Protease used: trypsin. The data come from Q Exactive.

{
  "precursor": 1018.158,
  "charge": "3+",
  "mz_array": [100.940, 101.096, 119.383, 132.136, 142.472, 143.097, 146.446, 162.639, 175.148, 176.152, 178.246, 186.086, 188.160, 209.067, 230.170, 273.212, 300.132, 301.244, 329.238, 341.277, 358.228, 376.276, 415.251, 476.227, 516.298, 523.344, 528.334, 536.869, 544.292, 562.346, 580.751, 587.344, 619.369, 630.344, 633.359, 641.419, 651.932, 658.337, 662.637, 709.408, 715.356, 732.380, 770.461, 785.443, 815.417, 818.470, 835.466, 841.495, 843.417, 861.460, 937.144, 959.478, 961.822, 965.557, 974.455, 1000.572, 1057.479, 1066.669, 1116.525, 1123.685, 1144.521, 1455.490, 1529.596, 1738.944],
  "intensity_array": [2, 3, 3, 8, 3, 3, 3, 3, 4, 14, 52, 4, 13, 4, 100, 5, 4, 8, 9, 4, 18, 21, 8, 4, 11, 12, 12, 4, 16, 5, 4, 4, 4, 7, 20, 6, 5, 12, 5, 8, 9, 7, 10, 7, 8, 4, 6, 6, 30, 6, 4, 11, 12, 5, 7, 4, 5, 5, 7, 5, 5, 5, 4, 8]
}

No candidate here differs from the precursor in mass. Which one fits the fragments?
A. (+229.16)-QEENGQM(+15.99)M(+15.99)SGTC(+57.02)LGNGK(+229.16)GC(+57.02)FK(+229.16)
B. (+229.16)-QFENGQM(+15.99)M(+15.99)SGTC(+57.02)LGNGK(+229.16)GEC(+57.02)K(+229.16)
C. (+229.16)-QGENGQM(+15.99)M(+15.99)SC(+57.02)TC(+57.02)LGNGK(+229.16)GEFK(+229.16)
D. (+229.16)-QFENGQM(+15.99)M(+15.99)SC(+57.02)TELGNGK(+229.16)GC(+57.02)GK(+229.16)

Final answer: C, (+229.16)-QGENGQM(+15.99)M(+15.99)SC(+57.02)TC(+57.02)LGNGK(+229.16)GEFK(+229.16). The number of matched b and y ions is 3 for A, 2 for B, 13 for C and 2 for D.

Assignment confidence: high, 99%
Identified fragments: 230.170 -> cleaved tag, 300.132 -> NGQ internal, 358.228 -> b1, 376.276 -> y1, 415.251 -> b2, 516.298 -> a3, 523.344 -> y2, 544.292 -> b3, 562.346 -> y6^2, 619.369 -> y7^2, 630.344 -> a4, 658.337 -> b4, 709.408 -> y4, 715.356 -> b5, 815.417 -> a6, 843.417 -> b6, 1066.669 -> y5, 1123.685 -> y6